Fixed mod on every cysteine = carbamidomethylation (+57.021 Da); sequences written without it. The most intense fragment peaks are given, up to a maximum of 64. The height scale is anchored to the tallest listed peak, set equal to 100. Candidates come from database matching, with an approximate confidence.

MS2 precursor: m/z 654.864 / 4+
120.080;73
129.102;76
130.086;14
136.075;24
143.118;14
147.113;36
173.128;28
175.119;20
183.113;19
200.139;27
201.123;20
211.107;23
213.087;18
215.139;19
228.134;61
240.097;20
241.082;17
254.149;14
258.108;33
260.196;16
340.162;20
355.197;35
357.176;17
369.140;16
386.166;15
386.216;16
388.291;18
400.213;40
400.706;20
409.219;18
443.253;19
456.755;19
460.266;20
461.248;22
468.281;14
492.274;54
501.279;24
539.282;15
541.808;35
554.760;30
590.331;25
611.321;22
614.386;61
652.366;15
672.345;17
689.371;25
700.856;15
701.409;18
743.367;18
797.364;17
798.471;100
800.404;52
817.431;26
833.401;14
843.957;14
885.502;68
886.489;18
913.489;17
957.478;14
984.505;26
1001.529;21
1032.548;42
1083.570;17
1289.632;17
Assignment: QVIHPNQIAVVQEQFSPSPEKIK (99%)
PTMs: none; Calculated monoisotopic mass: 2615.4071 Da; Share of listed intensity explained: 69%; Protein match: Citramalyl-CoA lyase, mitochondrial (CLYBL, Q8N0X4); Taxon: Homo sapiens
Fragment ions:
m/z 147.11: y1
m/z 260.20: y2
m/z 388.29: y3
m/z 614.39: y5
m/z 798.47: y7
m/z 885.50: y8
m/z 443.25: y8++
m/z 843.96: y15++
m/z 228.13: b2
m/z 689.37: b6
m/z 817.43: b7
m/z 409.22: b7++
m/z 501.28: b9++
m/z 129.10: y1-H2O
m/z 130.09: y1-NH3
m/z 700.86: y12-NH3++
m/z 211.11: b2-NH3
m/z 460.27: b4-H2O
m/z 461.25: b4-NH3
m/z 672.35: b6-NH3
m/z 800.40: b7-NH3
m/z 400.21: b7-H2O++
m/z 400.71: b7-NH3++
m/z 913.49: b8-NH3
m/z 456.76: b8-H2O++
m/z 492.27: b9-H2O++
m/z 541.81: b10-H2O++
m/z 200.14: a2
m/z 240.10: internal-QE-H2O
m/z 258.11: internal-QE
m/z 340.16: internal-PNQ
m/z 355.20: internal-PEK
m/z 357.18: internal-VQE
m/z 386.17: internal-QEQ
m/z 468.28: internal-PEKI
m/z 539.28: internal-PSPEK
m/z 652.37: internal-PSPEKI
m/z 120.08: imm(F)

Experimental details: Sampled organism(s): Homo sapiens. Sample conditions: clinical group: histologically normal; time: fetal; material: liver; extract: basic reversed-phase peptide fractionation; method: basic reversed-phase fractionation, LTQ Orbitrap Elite; fraction: 31. The peptides result from digestion with trypsin. The peptide ions were fragmented by HCD.